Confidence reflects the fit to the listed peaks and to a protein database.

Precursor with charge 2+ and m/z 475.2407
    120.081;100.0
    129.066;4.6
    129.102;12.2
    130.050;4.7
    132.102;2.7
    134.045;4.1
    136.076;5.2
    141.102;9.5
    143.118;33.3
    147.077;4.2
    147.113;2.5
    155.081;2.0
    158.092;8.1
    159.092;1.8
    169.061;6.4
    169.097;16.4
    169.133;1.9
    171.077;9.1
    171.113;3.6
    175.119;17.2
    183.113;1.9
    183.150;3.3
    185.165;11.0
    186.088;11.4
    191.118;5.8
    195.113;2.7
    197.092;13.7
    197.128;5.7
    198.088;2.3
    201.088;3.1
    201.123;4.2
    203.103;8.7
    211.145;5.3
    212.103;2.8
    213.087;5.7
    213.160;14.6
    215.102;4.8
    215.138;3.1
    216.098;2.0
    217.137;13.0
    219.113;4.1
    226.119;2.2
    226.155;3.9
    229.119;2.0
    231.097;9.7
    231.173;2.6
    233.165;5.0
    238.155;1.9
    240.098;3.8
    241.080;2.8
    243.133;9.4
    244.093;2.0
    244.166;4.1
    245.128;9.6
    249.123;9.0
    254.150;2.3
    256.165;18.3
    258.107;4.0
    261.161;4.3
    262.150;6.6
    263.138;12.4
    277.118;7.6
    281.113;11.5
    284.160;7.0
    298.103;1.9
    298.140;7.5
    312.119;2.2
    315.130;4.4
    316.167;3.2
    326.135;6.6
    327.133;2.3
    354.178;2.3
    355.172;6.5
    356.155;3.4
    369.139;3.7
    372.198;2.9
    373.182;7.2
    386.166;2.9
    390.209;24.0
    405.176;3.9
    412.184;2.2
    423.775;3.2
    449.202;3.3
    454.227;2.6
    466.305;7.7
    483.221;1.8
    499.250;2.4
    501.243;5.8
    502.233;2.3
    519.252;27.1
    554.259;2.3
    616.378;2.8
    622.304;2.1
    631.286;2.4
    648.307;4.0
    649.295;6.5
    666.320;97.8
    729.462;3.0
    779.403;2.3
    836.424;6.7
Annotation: 175.119: y1 +R | 262.150: y2 +S | 390.209: y3 +Q | 519.252: y4 +E | 666.320: y5 +F | 779.403: y6 +I | 836.424: y7 +G | 171.077: b2 +[+42.0106]-AG | 284.160: b3 +I | 158.092: y1-NH3 | 245.128: y2-NH3 | 372.198: y3-H2O | 373.182: y3-NH3 | 501.243: y4-H2O | 648.307: y5-H2O | 649.295: y5-NH3 | 256.165: a3 | 143.118: internal-GI-CO | 171.113: internal-GI | 198.088: internal-QS-H2O | 216.098: internal-QS | 233.165: internal-IF-CO | 240.098: internal-EQ-H2O | 249.123: internal-FE-CO | 258.107: internal-EQ | 261.161: internal-IF | 277.118: internal-FE | 405.176: internal-FEQ | 120.081: Imm-F
Putative peptide: [+42.0106]-AGIFEQSR
ID confidence: near certain
Error: +0.4 ppm; Bond coverage: 7 of 7; Measured neutral mass: 948.467 Da

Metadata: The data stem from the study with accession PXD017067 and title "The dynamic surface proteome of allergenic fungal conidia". Sample conditions: organism: Alternaria alternata; material: resting conidia. The digesting enzyme was trypsin. The spectra were recorded on Q Exactive.